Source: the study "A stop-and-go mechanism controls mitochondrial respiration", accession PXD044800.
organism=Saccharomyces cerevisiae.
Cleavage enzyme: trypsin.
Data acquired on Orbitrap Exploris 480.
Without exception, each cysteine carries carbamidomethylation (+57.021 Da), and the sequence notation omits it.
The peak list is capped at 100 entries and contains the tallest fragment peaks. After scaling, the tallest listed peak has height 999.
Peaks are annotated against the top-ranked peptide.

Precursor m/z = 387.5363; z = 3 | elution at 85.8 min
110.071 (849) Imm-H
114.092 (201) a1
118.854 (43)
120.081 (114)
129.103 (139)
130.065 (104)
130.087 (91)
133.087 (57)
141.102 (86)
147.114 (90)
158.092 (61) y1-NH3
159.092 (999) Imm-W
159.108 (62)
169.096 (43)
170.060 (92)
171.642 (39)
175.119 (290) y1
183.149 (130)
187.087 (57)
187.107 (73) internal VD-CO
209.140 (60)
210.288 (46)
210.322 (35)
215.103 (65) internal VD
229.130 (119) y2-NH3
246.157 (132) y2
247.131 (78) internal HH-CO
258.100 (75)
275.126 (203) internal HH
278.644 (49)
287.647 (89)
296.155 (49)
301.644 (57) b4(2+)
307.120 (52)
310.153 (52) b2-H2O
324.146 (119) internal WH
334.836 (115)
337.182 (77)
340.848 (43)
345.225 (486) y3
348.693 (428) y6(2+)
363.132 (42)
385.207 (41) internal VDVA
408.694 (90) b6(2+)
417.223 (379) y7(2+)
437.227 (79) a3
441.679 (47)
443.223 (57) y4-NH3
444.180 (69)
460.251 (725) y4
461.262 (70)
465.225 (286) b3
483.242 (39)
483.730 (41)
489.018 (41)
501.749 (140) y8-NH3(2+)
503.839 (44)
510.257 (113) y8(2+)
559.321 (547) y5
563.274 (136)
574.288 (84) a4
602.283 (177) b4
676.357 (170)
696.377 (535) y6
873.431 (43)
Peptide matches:
- (+27.99)-LWHHVDVAR [0.85]
Molecular formula: C53H77N17O13; Precursor error: -1.4 ppm; Bonds covered: 8 of 8; Source protein: Large ribosomal subunit protein uL13m (MRPL23, Q12487); Protein positions: 15-23; Species: Saccharomyces cerevisiae; Precursor neutral mass: 1159.587 Da; Stretches of unproven order: none